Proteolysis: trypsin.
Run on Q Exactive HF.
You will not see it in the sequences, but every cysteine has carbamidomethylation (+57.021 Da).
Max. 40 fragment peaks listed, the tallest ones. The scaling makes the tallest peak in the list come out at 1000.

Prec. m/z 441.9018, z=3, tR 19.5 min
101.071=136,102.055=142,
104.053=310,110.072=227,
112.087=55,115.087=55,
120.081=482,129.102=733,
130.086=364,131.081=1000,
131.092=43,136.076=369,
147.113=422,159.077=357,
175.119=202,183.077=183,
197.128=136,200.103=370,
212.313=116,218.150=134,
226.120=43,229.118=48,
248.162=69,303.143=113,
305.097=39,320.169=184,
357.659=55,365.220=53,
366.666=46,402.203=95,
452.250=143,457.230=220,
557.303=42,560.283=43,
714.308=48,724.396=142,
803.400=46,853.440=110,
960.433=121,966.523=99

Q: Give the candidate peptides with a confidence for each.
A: SAAQLEGSKGFTK, 0.99

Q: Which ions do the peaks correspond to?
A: immonium Q at 101.071 | immonium E at 102.055 | immonium F at 120.081 | y1-H2O at 129.102 | y1-NH3 at 130.086 | a2 at 131.081 | y1-NH3 isotope at 131.092 | y1 at 147.113 | b2 at 159.077 | internal-AQ at 200.103 | y2 at 248.162 | y4 at 452.250 | y7 at 724.396 | y8 at 853.440 | y9 at 966.523

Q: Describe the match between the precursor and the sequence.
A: Since the calculated m/z is 441.9016, the error works out to +0.4 ppm.

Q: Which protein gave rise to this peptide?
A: Phosphoribosylamine--glycine ligase (purD, A0A1I7NLM0, Hyphomicrobium facile), residues 95 to 107.